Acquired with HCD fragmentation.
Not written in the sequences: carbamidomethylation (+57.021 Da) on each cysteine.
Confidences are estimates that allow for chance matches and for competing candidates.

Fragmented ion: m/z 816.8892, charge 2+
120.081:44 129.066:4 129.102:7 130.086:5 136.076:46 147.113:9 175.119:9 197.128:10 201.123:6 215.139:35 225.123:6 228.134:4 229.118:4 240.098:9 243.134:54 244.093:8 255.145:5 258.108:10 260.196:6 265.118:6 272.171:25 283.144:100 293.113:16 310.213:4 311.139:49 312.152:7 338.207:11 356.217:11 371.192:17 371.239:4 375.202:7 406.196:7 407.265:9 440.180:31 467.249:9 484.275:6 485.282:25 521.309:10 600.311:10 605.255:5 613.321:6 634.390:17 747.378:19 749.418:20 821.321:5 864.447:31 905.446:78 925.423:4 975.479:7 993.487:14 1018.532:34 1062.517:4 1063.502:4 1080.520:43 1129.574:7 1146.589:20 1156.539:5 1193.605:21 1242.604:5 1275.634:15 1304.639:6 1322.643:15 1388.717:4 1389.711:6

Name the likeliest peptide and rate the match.
1) FYELSEN(deam)DLNFIK	99%

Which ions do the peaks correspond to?
120.08 immonium F | 129.10 y(1)-H2O | 130.09 y(1)-NH3 | 136.08 immonium Y | 147.11 y(1) | 201.12 internal LS | 215.14 internal EL-CO | 225.12 internal EL-H2O | 228.13 internal LN | 229.12 internal DL | 243.13 internal EL | 260.20 y(2) | 265.12 internal YE-CO | 283.14 a(2) | 293.11 internal YE | 311.14 b(2) | 375.20 internal LNF | 406.20 internal YEL | 407.27 y(3) | 440.18 b(3) | 521.31 y(4) | 634.39 y(5) | 749.42 y(6) | 864.45 y(7) | 975.48 y(8)-H2O | 993.49 y(8) | 1062.52 y(9)-H2O | 1063.50 y(9)-NH3 | 1080.52 y(9) | 1193.61 y(10) | 1304.64 y(11)-H2O | 1322.64 y(11)

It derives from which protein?
Elongation factor 2 (EEF2, P13639), residues 78 to 90.